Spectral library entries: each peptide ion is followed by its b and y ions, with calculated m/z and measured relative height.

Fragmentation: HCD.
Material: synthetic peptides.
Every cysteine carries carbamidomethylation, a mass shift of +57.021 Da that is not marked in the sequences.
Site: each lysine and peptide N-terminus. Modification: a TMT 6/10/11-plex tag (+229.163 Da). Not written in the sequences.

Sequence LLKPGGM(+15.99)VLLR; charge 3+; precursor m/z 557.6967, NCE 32
407.302 = 1000 (b3^2)
175.119 = 580 (y1)
692.444 = 460 (b9^2)
635.901 = 420 (b8^2)
858.487 = 300 (y8)
586.367 = 270 (b7^2)
748.986 = 240 (b10^2)
343.254 = 200 (b1)
664.918 = 180 (y10^2)
456.338 = 140 (b2)
512.850 = 120 (b6^2)
608.376 = 110 (y9^2)
484.339 = 70 (b5^2)
500.355 = 50 (y4)
813.596 = 50 (b3)
401.287 = 30 (y3)
429.747 = 30 (y8^2)
288.203 = 20 (y2)
704.412 = 20 (y6)

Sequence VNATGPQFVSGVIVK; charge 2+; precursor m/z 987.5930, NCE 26
376.276 = 1000 (y1)
615.366 = 650 (b4)
475.344 = 520 (y2)
831.550 = 520 (y6)
588.428 = 480 (y3)
329.239 = 460 (b1)
514.319 = 440 (b3)
672.388 = 430 (b5)
1359.820 = 420 (y11)
1143.636 = 360 (b9)
1598.910 = 290 (b14)
1302.798 = 270 (y10)
443.282 = 240 (b2)
1044.568 = 240 (b8)
1386.758 = 240 (b12)
930.619 = 220 (y7)
1460.867 = 220 (y12)
1499.842 = 220 (b13)
744.518 = 210 (y5)
897.499 = 180 (b7)
1645.948 = 180 (y14)
1230.668 = 150 (b10)
1077.687 = 140 (y8)
823.477 = 90 (y14^2)
1531.905 = 80 (y13)
1287.689 = 70 (b11)
687.497 = 60 (y4)
651.903 = 30 (y10^2)
730.937 = 30 (y12^2)
680.414 = 20 (y11^2)

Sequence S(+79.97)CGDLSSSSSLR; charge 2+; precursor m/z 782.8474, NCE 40
175.119 = 1000 (y1)
836.447 = 760 (y8)
729.248 = 260 (b4)
723.363 = 240 (y7)
636.331 = 160 (y6)
1008.496 = 160 (y10)
397.169 = 140 (b1)
288.203 = 130 (y2)
1168.526 = 120 (y11)
375.235 = 100 (y3)
549.299 = 100 (y5)
462.267 = 90 (y4)
951.474 = 60 (y9)
557.199 = 50 (b2)
842.332 = 50 (b5)

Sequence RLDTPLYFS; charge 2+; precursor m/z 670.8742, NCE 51
614.382 = 1000 (b3)
386.271 = 396 (b1)
499.355 = 208 (b2)
406.745 = 151 (b5^2)
358.219 = 113 (b4^2)
253.118 = 94 (y2)
715.430 = 94 (b4)
812.483 = 76 (b5)
106.050 = 38 (y1)
925.567 = 38 (b6)
463.287 = 19 (b6^2)

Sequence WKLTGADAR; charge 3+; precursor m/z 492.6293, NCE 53
246.156 = 1000 (y2)
175.119 = 500 (y1)
416.250 = 100 (b1)
387.257 = 80 (b2^2)
443.799 = 20 (b3^2)
489.242 = 20 (y5)
494.323 = 20 (b4^2)
590.289 = 20 (y6)
361.183 = 10 (y3)
522.834 = 10 (b5^2)
703.373 = 10 (y7)